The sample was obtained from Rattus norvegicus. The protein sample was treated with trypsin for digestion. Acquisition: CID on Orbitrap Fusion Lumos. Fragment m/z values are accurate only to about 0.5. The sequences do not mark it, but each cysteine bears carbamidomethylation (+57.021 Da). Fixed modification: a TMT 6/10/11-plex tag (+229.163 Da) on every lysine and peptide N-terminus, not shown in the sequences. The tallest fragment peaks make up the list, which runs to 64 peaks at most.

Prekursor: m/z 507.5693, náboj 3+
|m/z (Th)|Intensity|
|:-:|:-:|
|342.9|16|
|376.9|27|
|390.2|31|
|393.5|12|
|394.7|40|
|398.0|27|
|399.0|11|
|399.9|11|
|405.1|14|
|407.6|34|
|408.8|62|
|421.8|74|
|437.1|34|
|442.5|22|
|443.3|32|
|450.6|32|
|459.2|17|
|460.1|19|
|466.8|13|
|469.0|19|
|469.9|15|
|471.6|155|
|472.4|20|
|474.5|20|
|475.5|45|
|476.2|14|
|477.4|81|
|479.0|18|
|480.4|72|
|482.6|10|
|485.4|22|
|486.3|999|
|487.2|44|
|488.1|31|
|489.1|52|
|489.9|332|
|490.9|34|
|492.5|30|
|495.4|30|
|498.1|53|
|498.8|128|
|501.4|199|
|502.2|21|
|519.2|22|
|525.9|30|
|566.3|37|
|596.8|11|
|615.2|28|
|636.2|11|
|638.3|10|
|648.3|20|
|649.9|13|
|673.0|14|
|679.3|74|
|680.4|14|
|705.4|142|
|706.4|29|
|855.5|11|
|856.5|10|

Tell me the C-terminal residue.
Arginine (R).

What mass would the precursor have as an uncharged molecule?
That works out to 1519.686 Da: (m/z − 1.00728) × 3.

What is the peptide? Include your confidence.
M(+15.99)SSGAHGEEGSAR
ID confidence: almost certain
Close rivals: none

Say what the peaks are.
390.2,y4+
408.8,b6++
421.8,y8++
519.2,y5+
566.3,b9++
679.3,b5+
680.4,b5+ 13C
705.4,y7+
706.4,y7+ 13C